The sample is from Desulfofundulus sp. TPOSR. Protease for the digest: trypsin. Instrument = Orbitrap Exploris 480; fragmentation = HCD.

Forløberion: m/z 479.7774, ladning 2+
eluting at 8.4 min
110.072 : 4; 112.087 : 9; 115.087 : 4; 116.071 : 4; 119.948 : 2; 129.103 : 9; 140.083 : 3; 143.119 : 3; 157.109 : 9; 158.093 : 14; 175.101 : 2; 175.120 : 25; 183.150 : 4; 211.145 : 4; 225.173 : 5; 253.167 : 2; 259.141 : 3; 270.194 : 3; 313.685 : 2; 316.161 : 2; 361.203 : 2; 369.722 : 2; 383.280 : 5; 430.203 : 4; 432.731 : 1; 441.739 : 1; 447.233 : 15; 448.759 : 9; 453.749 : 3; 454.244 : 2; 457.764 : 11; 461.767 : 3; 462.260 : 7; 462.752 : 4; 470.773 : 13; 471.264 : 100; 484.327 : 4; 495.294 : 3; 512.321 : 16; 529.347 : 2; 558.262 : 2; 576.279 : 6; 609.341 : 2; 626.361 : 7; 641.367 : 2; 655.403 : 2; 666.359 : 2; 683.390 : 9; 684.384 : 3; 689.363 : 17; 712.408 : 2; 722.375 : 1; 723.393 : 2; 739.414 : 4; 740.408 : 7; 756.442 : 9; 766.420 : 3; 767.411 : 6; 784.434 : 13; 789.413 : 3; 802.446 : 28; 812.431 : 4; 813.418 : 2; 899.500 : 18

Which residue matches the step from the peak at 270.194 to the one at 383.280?
The gap equals 113.086 and corresponds to leucine or isoleucine (L/I), which has a residue mass of 113.084.

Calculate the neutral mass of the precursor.
From (m/z − 1.00728) × 2 we get 957.540 Da.

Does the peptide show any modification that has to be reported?
None.

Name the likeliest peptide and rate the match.
RLLENGTR (0.99)

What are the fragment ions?
471.264: prec-NH3++
802.446: y7
175.120: y1
689.363: y6
512.321: b4
447.233: y4
158.093: y1-NH3
784.434: b7
470.773: prec-H2O++
756.442: a7
683.390: b6
112.087: immonium R-NH3
157.109: y1-H2O
626.361: b5
576.279: y5
767.411: b7-NH3
383.280: b3
484.327: a4
430.203: y4-NH3
259.141: y2-NH3
270.194: b2
495.294: b4-NH3
766.420: b7-H2O
253.167: b2-NH3
666.359: b6-NH3
316.161: y3-NH3
558.262: y5-H2O
609.341: b5-NH3
313.685: b5++